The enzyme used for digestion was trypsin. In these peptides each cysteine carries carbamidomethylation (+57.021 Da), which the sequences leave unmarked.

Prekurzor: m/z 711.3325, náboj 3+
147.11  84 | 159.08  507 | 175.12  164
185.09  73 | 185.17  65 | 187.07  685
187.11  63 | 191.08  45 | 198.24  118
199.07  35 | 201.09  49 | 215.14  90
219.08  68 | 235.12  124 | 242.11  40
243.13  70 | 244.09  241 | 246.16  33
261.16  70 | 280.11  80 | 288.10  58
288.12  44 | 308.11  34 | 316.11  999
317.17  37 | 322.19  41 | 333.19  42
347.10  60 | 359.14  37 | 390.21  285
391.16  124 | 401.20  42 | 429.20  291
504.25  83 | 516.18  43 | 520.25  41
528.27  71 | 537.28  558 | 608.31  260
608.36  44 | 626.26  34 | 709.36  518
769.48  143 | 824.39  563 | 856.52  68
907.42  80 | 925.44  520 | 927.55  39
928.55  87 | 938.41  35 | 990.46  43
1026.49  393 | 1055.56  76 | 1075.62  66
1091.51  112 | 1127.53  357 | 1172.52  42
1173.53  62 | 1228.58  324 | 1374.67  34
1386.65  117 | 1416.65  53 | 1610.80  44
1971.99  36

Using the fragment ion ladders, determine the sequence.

The precursor appears at m/z 711.3325 with charge 3+; its neutral mass is 2130.976 Da.

From the C-terminus, the y series, with water plus one proton (19.018) as its origin:
y1 175.12: +156.10 = R
y2 246.16: +71.04 = A
y3 333.19: +87.03 = S
y4 390.21: +57.02 = G
y5 537.28: +147.07 = F
y7 709.36: +172.08 = maybe A + T; order not shown
y8 824.39: +115.03 = D
y9 925.44: +101.05 = T
y10 1026.49: +101.05 = T
y11 1127.53: +101.04 = T
y12 1228.58: +101.05 = T
y14 1386.65: +158.07 = maybe A + S, or G + T; order not shown
MH+ minus the last y ion: 745.33 = a gap of unknown composition

b ions: N-terminus first, starting mass one proton (1.007):
b 187.07: +186.06 = maybe W, or A + D, or E + G; order not shown
b 316.11: +129.04 = E
b 429.20: +113.09 = L/I
b 528.27: +99.07 = V

Given the precursor mass, the b ion at 528.27 and the y ion at 1386.65 break bonds that are 218.07 apart: maybe A + M(+15.99), or M + S; order not shown

Sequence with mass gaps: {186.06}ELV{218.07}{158.07}TTTTD{172.08}FGSAR. L is written for L/I.

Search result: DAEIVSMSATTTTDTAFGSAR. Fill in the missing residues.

Gap 186.06 -> DA (186.064)
Gap 218.07 -> SM (218.073)
Gap 158.07 -> SA (158.069)
Gap 172.08 -> TA (172.085)
The whole peptide comes to 2130.974 Da, against 2130.976 measured.

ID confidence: 99%
Annotation:
159.08,a2+
175.12,y1+
187.07,b2+
187.11,VS internal
191.08,SM-CO internal
201.09,AE internal
215.14,EI-CO internal
219.08,SM internal
243.13,EI internal
246.16,y2+
288.12,a3+
316.11,b3+
333.19,y3+
390.21,y4+
401.20,a4+
429.20,b4+
520.25,y5-NH3+
528.27,b5+
537.28,y5+
709.36,y7+
824.39,y8+
907.42,y9-H2O+
925.44,y9+
1026.49,y10+
1127.53,y11+
1228.58,y12+
1386.65,y14+